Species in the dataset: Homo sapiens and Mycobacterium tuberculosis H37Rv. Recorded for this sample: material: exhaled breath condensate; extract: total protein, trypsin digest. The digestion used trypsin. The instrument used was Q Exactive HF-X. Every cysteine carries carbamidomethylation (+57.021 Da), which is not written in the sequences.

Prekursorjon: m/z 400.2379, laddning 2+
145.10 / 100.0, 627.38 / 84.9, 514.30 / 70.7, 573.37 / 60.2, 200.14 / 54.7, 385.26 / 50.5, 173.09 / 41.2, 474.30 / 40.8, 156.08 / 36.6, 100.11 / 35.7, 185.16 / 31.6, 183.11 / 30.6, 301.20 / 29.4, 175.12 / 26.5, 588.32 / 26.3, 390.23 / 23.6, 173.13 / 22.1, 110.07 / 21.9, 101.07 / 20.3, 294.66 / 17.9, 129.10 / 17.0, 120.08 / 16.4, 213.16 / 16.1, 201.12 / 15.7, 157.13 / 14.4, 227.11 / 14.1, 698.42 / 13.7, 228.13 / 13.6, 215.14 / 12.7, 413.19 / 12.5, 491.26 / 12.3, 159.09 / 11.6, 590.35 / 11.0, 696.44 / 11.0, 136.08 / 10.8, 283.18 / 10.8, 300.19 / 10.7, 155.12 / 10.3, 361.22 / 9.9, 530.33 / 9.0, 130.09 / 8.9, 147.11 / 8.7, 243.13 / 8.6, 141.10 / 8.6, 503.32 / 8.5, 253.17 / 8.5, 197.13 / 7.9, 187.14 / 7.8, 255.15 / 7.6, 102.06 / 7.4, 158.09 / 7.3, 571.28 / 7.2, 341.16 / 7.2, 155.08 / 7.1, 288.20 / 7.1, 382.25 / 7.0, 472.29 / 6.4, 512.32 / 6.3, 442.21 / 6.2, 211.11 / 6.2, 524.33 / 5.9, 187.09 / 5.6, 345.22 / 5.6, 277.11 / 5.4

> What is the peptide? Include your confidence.
TAIELRP
Confidence: firm

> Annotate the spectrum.
| m/z | ion |
|---|---|
| 145.10 | a2 |
| 627.38 | y5 |
| 514.30 | y4 |
| 385.26 | y3 |
| 173.09 | b2 |
| 698.42 | y6 |
| 255.15 | y2-NH3 |
| 102.06 | imm. E |
| 155.08 | b2-H2O |
| 512.32 | int IELR |

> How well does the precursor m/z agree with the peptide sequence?
m/z calculated: 400.2373. Resulting error: +1.6 ppm.